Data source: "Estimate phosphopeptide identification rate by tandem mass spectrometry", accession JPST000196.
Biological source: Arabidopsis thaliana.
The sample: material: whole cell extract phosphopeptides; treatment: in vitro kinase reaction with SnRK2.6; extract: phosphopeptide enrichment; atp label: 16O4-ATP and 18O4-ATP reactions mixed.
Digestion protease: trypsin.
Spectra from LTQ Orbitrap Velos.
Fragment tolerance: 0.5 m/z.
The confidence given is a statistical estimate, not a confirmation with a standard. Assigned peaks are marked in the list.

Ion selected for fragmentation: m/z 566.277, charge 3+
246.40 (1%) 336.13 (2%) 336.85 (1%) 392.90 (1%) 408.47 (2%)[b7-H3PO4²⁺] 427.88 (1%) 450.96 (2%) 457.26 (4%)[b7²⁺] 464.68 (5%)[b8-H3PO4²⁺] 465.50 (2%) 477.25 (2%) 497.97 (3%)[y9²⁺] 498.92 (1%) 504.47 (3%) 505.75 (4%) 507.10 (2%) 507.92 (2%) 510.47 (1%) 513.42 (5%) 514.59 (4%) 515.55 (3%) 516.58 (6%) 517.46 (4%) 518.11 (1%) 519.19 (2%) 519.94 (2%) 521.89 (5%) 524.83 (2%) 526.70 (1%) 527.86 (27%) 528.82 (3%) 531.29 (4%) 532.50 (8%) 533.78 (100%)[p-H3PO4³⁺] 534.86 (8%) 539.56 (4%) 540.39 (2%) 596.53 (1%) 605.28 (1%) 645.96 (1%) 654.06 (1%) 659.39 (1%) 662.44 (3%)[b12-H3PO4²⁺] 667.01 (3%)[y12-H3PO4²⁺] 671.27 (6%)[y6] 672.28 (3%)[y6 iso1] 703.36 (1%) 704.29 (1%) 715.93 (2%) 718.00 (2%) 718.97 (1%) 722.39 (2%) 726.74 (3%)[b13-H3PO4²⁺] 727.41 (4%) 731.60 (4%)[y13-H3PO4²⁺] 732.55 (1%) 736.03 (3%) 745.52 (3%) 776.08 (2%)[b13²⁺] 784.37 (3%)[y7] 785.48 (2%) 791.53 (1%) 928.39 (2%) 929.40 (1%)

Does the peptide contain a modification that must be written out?
Yes. Reportable: phosphorylation on S3.

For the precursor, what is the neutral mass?
Computed: 1695.809 Da. Method: (m/z − 1.00728) × 3.

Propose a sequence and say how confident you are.
1. HES[Phospho]RLPLLHGSNEK, 99%

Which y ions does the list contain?
y6, y7 and y9.

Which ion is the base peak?
The ion observed at m/z 533.78 is p-H3PO4³⁺. It represents the whole peptide after loss of phosphoric acid.